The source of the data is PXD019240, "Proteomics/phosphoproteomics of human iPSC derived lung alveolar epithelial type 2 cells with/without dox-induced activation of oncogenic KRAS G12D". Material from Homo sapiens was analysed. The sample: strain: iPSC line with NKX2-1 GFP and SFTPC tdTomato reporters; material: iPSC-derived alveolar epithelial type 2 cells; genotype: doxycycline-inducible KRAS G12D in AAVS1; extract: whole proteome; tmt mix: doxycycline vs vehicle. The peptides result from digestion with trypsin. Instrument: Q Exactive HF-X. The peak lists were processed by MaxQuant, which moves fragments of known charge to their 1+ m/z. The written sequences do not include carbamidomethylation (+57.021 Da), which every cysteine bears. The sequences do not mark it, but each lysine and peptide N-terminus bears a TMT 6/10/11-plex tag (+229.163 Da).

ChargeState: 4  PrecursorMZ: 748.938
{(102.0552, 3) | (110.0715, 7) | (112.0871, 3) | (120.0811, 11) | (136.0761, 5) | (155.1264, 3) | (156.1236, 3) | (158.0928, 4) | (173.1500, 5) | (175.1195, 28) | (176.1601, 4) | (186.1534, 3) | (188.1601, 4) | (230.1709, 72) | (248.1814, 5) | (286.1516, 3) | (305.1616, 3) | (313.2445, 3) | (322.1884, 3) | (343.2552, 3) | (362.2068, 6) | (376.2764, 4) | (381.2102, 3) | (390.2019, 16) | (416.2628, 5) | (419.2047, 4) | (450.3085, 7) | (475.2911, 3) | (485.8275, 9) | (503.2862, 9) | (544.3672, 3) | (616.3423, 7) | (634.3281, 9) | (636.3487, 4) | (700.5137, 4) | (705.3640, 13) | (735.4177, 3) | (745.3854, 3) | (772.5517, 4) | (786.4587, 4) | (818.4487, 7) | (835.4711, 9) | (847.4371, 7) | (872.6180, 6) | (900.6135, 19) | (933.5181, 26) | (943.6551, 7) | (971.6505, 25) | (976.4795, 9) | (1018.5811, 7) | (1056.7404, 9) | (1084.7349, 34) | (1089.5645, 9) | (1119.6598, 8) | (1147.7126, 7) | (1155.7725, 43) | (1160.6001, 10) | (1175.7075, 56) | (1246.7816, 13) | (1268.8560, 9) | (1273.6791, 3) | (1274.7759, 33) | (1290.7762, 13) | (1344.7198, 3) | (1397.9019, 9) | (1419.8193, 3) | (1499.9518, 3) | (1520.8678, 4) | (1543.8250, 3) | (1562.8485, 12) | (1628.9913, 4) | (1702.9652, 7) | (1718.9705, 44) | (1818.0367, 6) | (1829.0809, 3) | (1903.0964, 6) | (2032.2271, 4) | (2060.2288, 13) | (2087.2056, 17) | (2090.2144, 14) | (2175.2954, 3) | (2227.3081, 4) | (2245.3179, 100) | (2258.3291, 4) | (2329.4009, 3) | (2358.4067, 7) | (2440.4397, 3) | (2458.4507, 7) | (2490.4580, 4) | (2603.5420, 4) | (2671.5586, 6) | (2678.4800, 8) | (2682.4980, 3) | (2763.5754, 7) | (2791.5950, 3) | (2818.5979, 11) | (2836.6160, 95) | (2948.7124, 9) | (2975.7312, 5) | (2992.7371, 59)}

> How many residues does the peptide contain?
The peptide is 20 residues long.

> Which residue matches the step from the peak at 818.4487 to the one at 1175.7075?
Gap 357.2588: lysine (K) with a TMT 6/10/11-plex tag, residue mass 357.2579.

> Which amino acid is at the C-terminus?
Arginine, i.e. R.

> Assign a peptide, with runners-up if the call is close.
- CLMALKVPTTEKPTVTVNFR (99%)

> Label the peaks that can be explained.
mz,ion
102.0552,imm E
112.0871,imm R-NH3
120.0811,imm F
158.0928,y1-NH3
175.1195,y1
230.1709,intact tag
305.1616,y2-NH3
322.1884,y2
362.2068,a1
390.2019,b1
419.2047,y3-NH3
475.2911,a2
503.2862,b2
634.3281,b3
636.3487,y5
705.3640,b4
735.4177,y6
786.4587,internal PTTEK
818.4487,b5
933.5181,y8
1147.7126,a6
1175.7075,b6
1246.7816,a7
1274.7759,b7
1290.7762,y9
1419.8193,y10
1520.8678,y11
1702.9652,b11
1718.9705,y13
1818.0367,y14
2032.2271,a12
2060.2288,b12
2175.2954,y15
2258.3291,b14
2440.4397,b16-H2O
2458.4507,b16
2490.4580,y18
2603.5420,y19
2671.5586,b18
2992.7371,precursor